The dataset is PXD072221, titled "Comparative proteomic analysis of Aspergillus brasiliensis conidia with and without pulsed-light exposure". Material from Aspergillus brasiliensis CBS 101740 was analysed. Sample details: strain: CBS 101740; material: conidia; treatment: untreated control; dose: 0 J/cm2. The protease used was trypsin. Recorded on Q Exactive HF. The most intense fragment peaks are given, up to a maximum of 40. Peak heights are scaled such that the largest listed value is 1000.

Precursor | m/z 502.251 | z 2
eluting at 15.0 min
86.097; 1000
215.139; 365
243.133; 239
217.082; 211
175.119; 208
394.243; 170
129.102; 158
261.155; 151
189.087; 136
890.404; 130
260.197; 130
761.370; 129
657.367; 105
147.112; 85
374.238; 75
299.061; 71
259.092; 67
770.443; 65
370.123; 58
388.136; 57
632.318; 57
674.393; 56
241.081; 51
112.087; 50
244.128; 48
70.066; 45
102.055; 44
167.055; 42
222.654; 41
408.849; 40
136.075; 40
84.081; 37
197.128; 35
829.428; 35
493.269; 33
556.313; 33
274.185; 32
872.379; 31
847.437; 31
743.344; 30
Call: IEEEELNK
Est. probability: 99%
Lower-ranked matches: none close
Mods: none; Matched intensity: 63%; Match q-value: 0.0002; Order not shown by the fragments: none
Annotated peaks: 84.08 imm. K-NH3; 86.10 imm. L/I; 102.06 imm. E; 129.10 y1-H2O; 147.11 y1; 215.14 a2; 241.08 int(EE-H2O); 243.13 b2; 244.13 y2-NH3; 259.09 int(EE); 261.16 y2; 370.12 int(EEE-H2O); 374.24 y3; 388.14 int(EEE); 632.32 y5; 743.34 b6; 761.37 y6; 890.40 y7